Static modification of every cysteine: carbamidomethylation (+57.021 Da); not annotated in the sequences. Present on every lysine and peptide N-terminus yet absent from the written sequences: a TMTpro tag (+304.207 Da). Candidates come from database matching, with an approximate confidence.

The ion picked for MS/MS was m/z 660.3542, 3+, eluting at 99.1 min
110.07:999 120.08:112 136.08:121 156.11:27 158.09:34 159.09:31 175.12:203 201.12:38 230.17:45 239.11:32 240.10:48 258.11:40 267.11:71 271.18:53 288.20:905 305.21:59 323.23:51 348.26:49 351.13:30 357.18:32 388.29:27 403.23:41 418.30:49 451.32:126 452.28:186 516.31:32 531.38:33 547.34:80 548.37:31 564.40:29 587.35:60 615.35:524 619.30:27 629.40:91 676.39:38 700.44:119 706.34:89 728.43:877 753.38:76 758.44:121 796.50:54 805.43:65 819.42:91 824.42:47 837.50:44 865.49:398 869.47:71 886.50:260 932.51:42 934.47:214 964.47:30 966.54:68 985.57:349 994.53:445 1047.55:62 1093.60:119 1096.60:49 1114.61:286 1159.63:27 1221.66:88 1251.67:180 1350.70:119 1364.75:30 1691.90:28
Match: ELEEELLLSSEDLR, 0.95
PTMs: only the fixed ones
Chemical formula: C79[13C]7H144N18[15N]2O32
Organism: Rattus norvegicus
Precursor neutral mass: 1978.041 Da
Peak assignments:
mz,ion
175.12,y1+
288.20,y2+
403.23,y3+
619.30,y5+
706.34,y6+
819.42,y7+
932.51,y8+
547.34,b2+
676.39,b3+
805.43,b4+
934.47,b5+
1047.55,b6+
158.09,y1-NH3+
271.18,y2-NH3+
305.21,cleaved tag

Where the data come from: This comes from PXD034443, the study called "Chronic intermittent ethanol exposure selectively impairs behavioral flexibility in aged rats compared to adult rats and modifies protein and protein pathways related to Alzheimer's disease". The sample comes from Rattus norvegicus. Sample details: material: hippocampus; time: young adult (8 weeks old at start); tmt mix: ethanol gavage and water gavage rats; fraction: 5. Protein cleavage by trypsin. Measured on Q Exactive HF.